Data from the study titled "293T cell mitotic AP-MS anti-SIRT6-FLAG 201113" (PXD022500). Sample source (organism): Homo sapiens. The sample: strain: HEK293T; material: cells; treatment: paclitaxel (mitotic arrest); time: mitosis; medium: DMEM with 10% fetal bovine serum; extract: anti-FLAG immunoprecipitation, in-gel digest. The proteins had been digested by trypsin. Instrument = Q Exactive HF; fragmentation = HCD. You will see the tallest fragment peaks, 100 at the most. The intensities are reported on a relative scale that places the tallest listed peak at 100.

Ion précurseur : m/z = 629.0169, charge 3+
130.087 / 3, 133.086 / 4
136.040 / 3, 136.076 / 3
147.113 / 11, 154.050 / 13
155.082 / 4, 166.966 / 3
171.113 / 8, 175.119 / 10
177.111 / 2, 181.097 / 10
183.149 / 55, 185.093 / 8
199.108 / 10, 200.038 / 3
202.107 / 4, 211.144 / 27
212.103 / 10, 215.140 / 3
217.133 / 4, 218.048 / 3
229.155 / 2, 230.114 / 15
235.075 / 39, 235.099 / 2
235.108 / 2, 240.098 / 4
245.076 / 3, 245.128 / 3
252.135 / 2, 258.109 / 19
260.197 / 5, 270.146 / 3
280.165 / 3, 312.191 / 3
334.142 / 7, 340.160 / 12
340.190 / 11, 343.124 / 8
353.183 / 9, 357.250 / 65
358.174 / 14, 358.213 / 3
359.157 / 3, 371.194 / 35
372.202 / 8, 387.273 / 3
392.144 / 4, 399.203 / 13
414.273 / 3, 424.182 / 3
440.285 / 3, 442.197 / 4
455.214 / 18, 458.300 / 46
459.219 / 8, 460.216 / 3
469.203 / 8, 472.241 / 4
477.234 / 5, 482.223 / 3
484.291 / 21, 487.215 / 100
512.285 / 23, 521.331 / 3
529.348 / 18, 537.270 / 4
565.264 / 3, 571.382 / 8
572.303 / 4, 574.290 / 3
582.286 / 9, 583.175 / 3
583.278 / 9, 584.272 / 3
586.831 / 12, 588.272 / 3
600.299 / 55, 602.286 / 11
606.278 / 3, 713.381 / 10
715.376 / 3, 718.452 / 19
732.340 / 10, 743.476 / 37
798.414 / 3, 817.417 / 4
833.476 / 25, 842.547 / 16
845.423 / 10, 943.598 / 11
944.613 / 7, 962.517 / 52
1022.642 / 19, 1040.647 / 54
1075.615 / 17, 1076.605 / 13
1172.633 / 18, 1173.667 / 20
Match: [Carbamidomethyl]-ATQELIPIEDFITPLK
Reliability: medium, 70%
Fragment ions: 147.113 y1, 260.197 y2, 357.250 y3, 458.300 y4, 571.382 y5, 718.452 y6, 833.476 y7, 962.517 y8, 1075.615 y9, 586.831 y10^2, 230.114 b2, 358.174 b3, 487.215 b4, 600.299 b5, 713.381 b6, 130.087 y1-17, 440.285 y4-18, 212.103 b2-18, 340.160 b3-18, 469.203 b4-18, 582.286 b5-18, 583.278 b5-17, 459.219 a4, 572.303 a5, 171.113 TP-28 internal, 181.097 TP-18 internal, 183.149 IP-28 internal, 199.108 TP internal, 211.144 IP internal, 215.140 IT internal, 240.098 QE-18 internal, 245.076 ED internal, 258.109 QE internal, 312.191 ITP internal, 353.183 QEL-18 internal, 359.157 TQE internal, 371.194 QEL internal, 392.144 EDF internal, 455.214 PIED internal, 472.241 TQEL internal, 477.234 DFIT internal, 602.286 PIEDF internal